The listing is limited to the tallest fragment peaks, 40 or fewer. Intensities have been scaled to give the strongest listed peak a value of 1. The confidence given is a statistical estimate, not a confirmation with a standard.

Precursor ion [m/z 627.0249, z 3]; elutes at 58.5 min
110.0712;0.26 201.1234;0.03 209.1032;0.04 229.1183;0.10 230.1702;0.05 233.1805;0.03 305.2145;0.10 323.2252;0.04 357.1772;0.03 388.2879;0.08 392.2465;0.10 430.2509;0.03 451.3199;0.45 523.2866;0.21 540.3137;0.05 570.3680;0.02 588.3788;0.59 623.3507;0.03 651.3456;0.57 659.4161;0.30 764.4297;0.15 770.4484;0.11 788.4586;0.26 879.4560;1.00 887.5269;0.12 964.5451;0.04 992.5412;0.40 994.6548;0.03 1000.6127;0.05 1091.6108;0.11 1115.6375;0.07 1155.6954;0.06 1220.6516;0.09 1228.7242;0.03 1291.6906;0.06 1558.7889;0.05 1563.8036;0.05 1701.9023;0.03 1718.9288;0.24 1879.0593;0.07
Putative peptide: (+304.21)-SMQIDLVEAHK(+304.21)
Posterior probability: 99%
Calculated mass: 1878.0530 Da
Mass error: -0.1 ppm
Explained intensity: 88%
Cleavages seen: 10 of 10
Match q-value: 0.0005
Neutral mass: 1878.053 Da
Termini: one end was not made by the enzyme
Peak identities: y1 +K(+304.21) = 451.3199; y2 +H = 588.3788; y3 +A = 659.4161; y4 +E = 788.4586; y5 +V = 887.5269; y6 +L = 1000.6127; y7 +D = 1115.6375; y8 +I = 1228.7242; b1 +(+304.21)-S = 392.2465; b2 +M = 523.2866; b3 +Q = 651.3456; b4 +I = 764.4297; b5 +D = 879.4560; b6 +L = 992.5412; b7 +V = 1091.6108; b8 +E = 1220.6516; b9 +A = 1291.6906; y2-H2O = 570.3680; y4-H2O = 770.4484; a3 = 623.3507; a6 = 964.5451; prec = 1879.0593; int ID-CO = 201.1234; int AH = 209.1032; int ID = 229.1183; int QID = 357.1772; immonium H = 110.0712; tag ion = 305.2145

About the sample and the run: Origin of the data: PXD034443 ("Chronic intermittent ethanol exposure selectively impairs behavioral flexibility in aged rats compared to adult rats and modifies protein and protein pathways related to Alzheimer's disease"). Sample source (organism): Rattus norvegicus. Sample conditions: material: hippocampus; time: aged (70 weeks old at start); tmt mix: ethanol gavage and water gavage rats; fraction: 3. The protease used was trypsin. Instrument for these spectra: Q Exactive HF.